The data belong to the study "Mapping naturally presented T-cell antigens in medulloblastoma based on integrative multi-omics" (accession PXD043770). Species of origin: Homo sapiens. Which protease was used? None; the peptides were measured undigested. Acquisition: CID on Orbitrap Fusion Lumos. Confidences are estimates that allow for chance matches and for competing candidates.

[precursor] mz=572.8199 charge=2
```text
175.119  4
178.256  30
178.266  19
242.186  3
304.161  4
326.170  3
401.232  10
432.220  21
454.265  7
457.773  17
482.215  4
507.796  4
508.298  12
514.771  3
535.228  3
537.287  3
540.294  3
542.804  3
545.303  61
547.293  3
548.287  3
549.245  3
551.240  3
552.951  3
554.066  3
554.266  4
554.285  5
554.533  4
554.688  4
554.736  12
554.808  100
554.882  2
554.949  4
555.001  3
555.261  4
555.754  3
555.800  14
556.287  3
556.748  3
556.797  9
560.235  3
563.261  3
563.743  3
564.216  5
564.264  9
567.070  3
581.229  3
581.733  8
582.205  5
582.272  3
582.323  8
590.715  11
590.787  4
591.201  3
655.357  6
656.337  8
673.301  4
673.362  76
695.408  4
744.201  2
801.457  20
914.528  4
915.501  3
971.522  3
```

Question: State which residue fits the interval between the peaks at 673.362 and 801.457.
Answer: The step is 128.095; lysine (K) has residue mass 128.095 and matches it.

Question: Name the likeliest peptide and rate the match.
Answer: ETIKQLQER
P(correct): 0.99
Runners-up: -

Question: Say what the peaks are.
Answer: y1 175.119; int. IK 242.186; y2 304.161; b3-18 326.170; y6^2 401.232; y3 432.220; b4-18 454.265; y7^2 457.773; y8^2 508.298; y4 545.303; b5-18 582.323; y5-18 655.357; y5-17 656.337; y5 673.362; b6-18 695.408; y6 801.457

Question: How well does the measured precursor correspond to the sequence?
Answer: Calculated m/z: 572.8197; error: +0.4 ppm.